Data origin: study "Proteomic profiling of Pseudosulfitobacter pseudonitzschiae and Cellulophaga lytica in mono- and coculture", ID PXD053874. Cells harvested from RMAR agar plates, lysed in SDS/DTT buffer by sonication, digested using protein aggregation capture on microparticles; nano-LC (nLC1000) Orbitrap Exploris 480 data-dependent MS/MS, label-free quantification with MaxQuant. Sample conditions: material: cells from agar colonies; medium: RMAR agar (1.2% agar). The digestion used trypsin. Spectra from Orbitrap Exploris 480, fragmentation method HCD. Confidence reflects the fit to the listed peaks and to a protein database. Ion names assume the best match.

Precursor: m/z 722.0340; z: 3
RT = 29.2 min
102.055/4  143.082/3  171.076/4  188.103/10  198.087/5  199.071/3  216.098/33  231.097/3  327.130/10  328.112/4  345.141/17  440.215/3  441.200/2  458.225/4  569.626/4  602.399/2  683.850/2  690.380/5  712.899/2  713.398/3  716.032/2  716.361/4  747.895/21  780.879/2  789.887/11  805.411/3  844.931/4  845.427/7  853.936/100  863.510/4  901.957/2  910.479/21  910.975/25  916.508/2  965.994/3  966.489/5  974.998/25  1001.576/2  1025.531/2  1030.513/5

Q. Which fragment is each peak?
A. y(5)+ = 602.399; y(8)+ = 863.510; y(12)++ = 690.380; y(13)++ = 747.895; y(14)++ = 805.411; y(15)++ = 853.936; y(16)++ = 910.479; y(17)++ = 974.998; y(18)++ = 1025.531; b(2)+ = 216.098; b(3)+ = 345.141; b(4)+ = 458.225; y(15)-H2O++ = 844.931; y(15)-NH3++ = 845.427; y(16)-NH3++ = 901.957; y(17)-H2O++ = 965.994; y(17)-NH3++ = 966.489; b(2)-H2O+ = 198.087; b(2)-NH3+ = 199.071; b(3)-H2O+ = 327.130; b(3)-NH3+ = 328.112; b(4)-H2O+ = 440.215; b(4)-NH3+ = 441.200; a(2)+ = 188.103; precursor-H2O+++ = 716.032; precursor-NH3+++ = 716.361; internal TE = 231.097; E immonium = 102.055; y(16)++ isotope = 910.975

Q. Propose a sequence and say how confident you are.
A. NTEIPDDRSSWGGFSVLRK
Confidence in the match: near certain, 99%
Could also be: none in contention

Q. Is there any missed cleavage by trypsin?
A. Yes, 2; the enzyme did not cut after R8 and R18.

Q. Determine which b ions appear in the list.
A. b2, b3 and b4.

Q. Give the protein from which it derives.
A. Endothelin-converting enzyme 1 (Celly_1578, F0RA58, Cellulophaga lytica), residues 71 to 89.